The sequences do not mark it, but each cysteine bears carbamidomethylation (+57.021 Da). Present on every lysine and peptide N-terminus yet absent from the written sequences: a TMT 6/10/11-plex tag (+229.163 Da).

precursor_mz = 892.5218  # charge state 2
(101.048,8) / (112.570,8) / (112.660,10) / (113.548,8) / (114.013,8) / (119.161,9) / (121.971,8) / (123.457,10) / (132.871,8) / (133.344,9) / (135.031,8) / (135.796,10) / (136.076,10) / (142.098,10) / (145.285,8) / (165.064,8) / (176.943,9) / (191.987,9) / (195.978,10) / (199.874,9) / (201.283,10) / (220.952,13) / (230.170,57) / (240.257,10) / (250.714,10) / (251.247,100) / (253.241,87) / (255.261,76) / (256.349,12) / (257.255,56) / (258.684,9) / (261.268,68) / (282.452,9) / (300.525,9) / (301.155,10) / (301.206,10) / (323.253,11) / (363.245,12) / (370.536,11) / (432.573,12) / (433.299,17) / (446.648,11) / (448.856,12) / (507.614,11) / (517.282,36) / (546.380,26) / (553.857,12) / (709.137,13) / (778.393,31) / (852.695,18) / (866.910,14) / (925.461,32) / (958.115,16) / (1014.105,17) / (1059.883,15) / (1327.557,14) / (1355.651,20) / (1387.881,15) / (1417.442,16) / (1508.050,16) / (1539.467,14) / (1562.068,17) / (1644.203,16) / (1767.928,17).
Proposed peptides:
1. ATDFNFLTVLGK (90%)
Mods: only the fixed ones | Formula: C78[13C]8H136N16[15N]2O22 | Matched intensity: 17% | Bond coverage: 6 of 11 | Protein: protein kinase C (MGAL_10B018178, A0A8B6EHI5) | Protein's organism: Mytilus galloprovincialis
Peak identities:
intact tag 230.170
b1 301.206
y2 433.299
b3 517.282
y3 546.380
b5 778.393
b6 925.461

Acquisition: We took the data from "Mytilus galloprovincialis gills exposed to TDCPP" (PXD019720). Sampled organism(s): Mytilus galloprovincialis. The sample: run type: fraction series; material: gills; mixed conditions: control, solvent control (acetone) and TDCPP 10 µg/L at 7 and 28 days; extract: high pH reversed-phase peptide fraction; fraction: fraction 8. Digestion enzyme: trypsin. The mass spectrometer used for acquisition was LTQ Orbitrap Elite.